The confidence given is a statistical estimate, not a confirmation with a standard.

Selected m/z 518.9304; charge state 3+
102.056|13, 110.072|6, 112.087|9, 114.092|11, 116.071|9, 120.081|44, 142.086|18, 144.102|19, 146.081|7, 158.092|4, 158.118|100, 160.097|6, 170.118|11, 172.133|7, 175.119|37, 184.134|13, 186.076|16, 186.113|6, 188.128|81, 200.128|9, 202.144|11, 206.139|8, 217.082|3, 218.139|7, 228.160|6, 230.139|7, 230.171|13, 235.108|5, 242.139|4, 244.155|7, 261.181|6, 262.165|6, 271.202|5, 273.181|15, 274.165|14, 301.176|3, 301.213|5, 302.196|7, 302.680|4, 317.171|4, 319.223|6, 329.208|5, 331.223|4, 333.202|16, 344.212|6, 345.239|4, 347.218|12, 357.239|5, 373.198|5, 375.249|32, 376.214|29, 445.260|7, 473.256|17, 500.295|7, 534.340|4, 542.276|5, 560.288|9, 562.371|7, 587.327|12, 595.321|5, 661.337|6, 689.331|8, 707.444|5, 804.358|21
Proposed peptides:
1. [TMT6plex]-GGESEDFSSVRR (0.99)
Modified residues: a TMT 6/10/11-plex tag on the N-terminus
Error: +3.6 ppm
Intensity explained: 32%
Bonds covered: 8 of 11
Observed mass: 1553.769 Da
Order taken from the database: G1-G2, S8-V10
Ions assigned: imm E 102.056 | imm R-NH3 112.087 | imm F 120.081 | y1-NH3 158.092 | y1 175.119 | tag ion 230.171 | y5(2+) 302.680 | y2 331.223 | b2 344.212 | y6(2+) 376.214 | a3 445.260 | b3 473.256 | y4-NH3 500.295 | b4-H2O 542.276 | b4 560.288 | y5-NH3 587.327 | a5 661.337 | b5 689.331 | b6 804.358

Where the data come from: The sample was sourced from Mus musculus. The sample was digested using trypsin. Peptides were fragmented with HCD and the spectra were recorded on Q Exactive.